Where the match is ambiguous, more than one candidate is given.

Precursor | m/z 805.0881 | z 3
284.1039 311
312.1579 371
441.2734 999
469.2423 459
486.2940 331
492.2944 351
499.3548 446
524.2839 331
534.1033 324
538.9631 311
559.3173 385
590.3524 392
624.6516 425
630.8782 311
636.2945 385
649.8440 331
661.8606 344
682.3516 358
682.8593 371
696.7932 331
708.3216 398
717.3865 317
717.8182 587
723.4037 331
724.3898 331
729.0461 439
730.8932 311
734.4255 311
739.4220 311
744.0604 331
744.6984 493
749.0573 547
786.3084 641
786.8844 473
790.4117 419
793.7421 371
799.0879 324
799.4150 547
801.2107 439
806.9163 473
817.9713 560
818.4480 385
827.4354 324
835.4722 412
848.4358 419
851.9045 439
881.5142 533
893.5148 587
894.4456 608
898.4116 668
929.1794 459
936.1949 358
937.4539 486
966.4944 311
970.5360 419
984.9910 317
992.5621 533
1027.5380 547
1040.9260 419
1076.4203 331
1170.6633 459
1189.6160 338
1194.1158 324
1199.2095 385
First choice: TKLEDHLEGIINIFHQ(+0.98)YSVR
Reliability: 0.45
Precursor neutral mass: 2412.242 Da
Matched peaks:
- 799.4150: parent-17(3+)
- 937.4539: y7
- 636.2945: y5-17
- 524.2839: y4
- 724.3898: y12(2+)
- 799.0879: parent-18(3+)
- 966.4944: b8

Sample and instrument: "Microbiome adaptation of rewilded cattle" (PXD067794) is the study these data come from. Sampled organism(s): Bos taurus. The sample: material: feces; setting: rewilded free-ranging herd, forest and coastal foraging; extract: microbial cell protein, in-gel tryptic digest. Digestion enzyme: trypsin. Instrument | timsTOF Pro.